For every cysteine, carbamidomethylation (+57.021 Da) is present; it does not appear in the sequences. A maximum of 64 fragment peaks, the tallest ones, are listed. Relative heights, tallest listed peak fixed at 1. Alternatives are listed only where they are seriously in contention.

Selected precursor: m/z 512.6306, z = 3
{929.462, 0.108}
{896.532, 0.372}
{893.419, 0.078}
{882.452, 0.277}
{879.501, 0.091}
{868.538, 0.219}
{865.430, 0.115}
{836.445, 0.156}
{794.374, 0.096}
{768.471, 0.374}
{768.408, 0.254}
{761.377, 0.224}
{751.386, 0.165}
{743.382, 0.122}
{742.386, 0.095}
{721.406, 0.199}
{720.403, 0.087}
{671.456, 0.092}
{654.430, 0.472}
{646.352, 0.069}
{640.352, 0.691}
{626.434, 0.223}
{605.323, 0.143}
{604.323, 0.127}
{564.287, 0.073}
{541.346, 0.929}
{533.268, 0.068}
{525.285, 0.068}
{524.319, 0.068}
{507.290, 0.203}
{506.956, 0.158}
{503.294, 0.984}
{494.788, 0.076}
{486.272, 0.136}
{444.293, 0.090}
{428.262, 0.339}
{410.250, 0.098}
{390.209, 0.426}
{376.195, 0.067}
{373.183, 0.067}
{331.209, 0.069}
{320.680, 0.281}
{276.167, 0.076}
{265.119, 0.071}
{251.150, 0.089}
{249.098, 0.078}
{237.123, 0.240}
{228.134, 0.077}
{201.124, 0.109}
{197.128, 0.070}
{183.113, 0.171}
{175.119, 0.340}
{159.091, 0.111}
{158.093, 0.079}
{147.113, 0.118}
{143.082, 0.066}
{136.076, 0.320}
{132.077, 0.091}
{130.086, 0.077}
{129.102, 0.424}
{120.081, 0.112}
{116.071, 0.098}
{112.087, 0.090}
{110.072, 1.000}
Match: RALSLLNQHLNTR 0.99
Precursor error: +0.5 ppm
Bonds covered: 9 of 12
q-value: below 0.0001
Explained peaks: 110.072 [imm(H)] | 112.087 [imm(R-NH3)] | 158.093 [y1-NH3] | 175.119 [y1] | 183.113 [int. LS-H2O] | 201.124 [int. LS] | 228.134 [int. LN] | 251.150 [int. HL] | 276.167 [y2] | 320.680 [y5^2] | 373.183 [y3-NH3] | 376.195 [y6-NH3^2] | 390.209 [y3] | 410.250 [b4-H2O] | 428.262 [b4] | 486.272 [y4-NH3] | 503.294 [y4] | 506.956 [p-NH3^3] | 507.290 [p-NH3^3 M+1] | 524.319 [b5-NH3] | 541.346 [b5] | 626.434 [a6] | 640.352 [y5] | 654.430 [b6] | 751.386 [y6-NH3] | 768.408 [y6] | 768.471 [b7] | 865.430 [y7-NH3] | 868.538 [a8] | 879.501 [b8-NH3] | 882.452 [y7] | 896.532 [b8]

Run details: This one is from Dicentrarchus labrax. Sample details: material: liver; time: 85 days of feeding. The peptides result from digestion with trypsin. Instrument for these spectra: Q Exactive.